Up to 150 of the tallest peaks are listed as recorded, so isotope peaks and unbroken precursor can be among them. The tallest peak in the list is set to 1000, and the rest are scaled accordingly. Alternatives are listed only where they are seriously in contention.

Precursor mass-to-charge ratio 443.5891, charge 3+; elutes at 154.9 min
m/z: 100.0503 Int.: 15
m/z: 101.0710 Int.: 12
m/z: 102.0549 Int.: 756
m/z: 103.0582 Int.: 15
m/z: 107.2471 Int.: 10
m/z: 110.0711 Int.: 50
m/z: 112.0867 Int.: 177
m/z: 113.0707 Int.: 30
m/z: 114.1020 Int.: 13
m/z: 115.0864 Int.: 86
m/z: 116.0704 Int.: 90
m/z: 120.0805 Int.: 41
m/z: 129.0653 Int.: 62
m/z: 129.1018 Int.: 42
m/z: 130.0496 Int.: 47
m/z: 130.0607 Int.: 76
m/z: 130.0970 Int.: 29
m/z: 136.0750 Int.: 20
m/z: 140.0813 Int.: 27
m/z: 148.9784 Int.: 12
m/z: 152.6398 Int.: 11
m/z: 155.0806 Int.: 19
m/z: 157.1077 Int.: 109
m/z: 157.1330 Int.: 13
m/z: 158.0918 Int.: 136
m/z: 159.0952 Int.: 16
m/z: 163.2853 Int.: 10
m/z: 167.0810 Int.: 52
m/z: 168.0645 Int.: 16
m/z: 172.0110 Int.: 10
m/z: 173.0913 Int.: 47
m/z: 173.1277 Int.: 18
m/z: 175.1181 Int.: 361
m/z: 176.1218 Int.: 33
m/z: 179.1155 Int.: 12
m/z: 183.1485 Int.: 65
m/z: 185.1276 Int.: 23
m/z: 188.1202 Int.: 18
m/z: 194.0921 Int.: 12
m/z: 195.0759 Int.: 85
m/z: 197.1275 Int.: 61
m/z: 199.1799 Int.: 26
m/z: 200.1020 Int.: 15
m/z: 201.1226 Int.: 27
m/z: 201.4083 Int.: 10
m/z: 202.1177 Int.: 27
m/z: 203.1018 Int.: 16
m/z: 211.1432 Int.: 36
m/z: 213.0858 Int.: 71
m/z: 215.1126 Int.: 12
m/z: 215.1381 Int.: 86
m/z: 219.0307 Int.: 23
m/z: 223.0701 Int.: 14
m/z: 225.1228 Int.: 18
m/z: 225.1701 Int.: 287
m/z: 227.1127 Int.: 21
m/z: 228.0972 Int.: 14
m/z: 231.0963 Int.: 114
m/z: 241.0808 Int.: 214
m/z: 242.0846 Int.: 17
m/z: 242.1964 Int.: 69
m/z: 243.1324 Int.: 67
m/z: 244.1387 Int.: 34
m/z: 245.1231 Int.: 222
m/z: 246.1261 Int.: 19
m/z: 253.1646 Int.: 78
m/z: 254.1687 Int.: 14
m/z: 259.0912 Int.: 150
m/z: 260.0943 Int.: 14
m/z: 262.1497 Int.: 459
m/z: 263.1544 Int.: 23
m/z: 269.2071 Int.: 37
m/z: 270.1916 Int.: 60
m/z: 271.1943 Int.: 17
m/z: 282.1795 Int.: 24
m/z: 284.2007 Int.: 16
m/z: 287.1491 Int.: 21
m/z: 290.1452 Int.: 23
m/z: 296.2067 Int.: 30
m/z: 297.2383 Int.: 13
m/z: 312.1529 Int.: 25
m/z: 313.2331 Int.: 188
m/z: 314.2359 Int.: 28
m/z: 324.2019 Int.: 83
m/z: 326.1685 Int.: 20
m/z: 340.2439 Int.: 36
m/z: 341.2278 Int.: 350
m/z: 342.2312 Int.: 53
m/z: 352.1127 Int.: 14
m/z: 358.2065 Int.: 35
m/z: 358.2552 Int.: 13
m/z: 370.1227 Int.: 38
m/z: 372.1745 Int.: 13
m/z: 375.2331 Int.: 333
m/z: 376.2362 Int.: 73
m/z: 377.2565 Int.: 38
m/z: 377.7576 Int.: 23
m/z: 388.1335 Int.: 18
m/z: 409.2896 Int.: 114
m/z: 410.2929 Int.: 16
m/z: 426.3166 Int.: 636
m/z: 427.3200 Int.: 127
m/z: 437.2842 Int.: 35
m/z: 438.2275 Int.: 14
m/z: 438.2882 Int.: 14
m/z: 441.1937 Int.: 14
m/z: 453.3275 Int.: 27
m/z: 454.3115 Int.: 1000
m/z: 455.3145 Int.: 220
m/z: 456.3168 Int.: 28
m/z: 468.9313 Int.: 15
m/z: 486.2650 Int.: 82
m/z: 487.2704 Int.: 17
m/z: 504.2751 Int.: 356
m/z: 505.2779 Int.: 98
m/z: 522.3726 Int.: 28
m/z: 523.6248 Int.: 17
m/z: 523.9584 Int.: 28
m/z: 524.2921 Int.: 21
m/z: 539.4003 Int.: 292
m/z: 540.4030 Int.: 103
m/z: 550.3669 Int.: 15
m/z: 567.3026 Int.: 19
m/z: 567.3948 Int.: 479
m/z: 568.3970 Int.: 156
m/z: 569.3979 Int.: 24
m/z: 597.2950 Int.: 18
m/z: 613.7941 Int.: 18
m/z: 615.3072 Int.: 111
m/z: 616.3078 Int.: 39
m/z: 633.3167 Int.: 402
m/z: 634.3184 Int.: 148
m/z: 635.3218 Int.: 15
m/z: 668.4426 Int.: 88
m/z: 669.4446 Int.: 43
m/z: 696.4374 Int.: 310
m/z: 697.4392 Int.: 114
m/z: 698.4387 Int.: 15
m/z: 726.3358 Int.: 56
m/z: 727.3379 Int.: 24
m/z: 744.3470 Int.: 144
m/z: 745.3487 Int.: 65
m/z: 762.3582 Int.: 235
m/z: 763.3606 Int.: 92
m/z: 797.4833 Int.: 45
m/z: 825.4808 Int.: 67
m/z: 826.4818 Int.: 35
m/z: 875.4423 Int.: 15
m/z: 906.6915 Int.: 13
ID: RIALLEEEISR
How sure: 0.99
Chemical formula: C57H101N17O19; Calculated mass: 1327.7460 Da; Explained intensity: 81%; Cleavages seen: 9 of 10; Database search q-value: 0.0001; Neutral mass: 1327.745 Da; Order taken from the database: R1-I2
Peak labels: 102.0549 = E immonium, 103.0582 = E immonium isotope, 112.0867 = R-NH3 immonium, 157.1077 = y1-H2O, 157.1330 = int(IA-CO), 158.0918 = y1-NH3, 159.0952 = y1-NH3 isotope, 173.1277 = int(IS-CO), 175.1181 = y1, 176.1218 = y1 isotope, 179.1155 = y3-H2O(2+), 185.1276 = int(IA), 188.1202 = y3(2+), 201.1226 = int(IS), 215.1381 = int(LE-CO), 225.1228 = int(LE-H2O), 231.0963 = int(EE-CO), 241.0808 = int(EE-H2O), 242.0846 = int(EE-H2O) isotope, 242.1964 = a2, 243.1324 = int(LE), 244.1387 = y2-H2O, 245.1231 = y2-NH3, 246.1261 = y2-NH3 isotope, 253.1646 = b2-NH3, 254.1687 = b2-NH3 isotope, 259.0912 = int(EE), 260.0943 = int(EE) isotope, 262.1497 = y2, 263.1544 = y2 isotope, 270.1916 = b2, 271.1943 = b2 isotope, 284.2007 = b5(2+), 313.2331 = a3, 314.2359 = a3 isotope, 324.2019 = b3-NH3, 341.2278 = b3, 342.2312 = b3 isotope, 358.2065 = y3-NH3, 370.1227 = int(EEE-H2O), 372.1745 = int(LEE), 375.2331 = y3, 376.2362 = y3 isotope, 388.1335 = int(EEE), 426.3166 = a4, 427.3200 = a4 isotope, 437.2842 = b4-NH3, 438.2275 = y7(2+), 438.2882 = b4-NH3 isotope, 454.3115 = b4, 455.3145 = b4 isotope, 456.3168 = b4 2nd isotope, 486.2650 = y4-H2O, 487.2704 = y4-H2O isotope, 504.2751 = y4, 505.2779 = y4 isotope, 539.4003 = a5, 540.4030 = a5 isotope, 550.3669 = b5-NH3, 567.3948 = b5, 568.3970 = b5 isotope, 569.3979 = b5 2nd isotope, 615.3072 = y5-H2O, 616.3078 = y5-H2O isotope, 633.3167 = y5, 634.3184 = y5 isotope, 635.3218 = y5 2nd isotope, 668.4426 = a6, 669.4446 = a6 isotope, 696.4374 = b6, 697.4392 = b6 isotope, 698.4387 = b6 2nd isotope, 744.3470 = y6-H2O, 745.3487 = y6-H2O isotope, 762.3582 = y6, 763.3606 = y6 isotope, 797.4833 = a7, 825.4808 = b7, 826.4818 = b7 isotope, 875.4423 = y7

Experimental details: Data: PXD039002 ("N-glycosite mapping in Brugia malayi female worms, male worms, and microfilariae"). Biological source: Brugia malayi. Conditions of this sample: material: whole worms; time: adult male; treatment: PNGase F deglycosylation in 18O water; extract: total tryptic peptides (no enrichment). enzyme=trypsin. Data were collected on Q Exactive.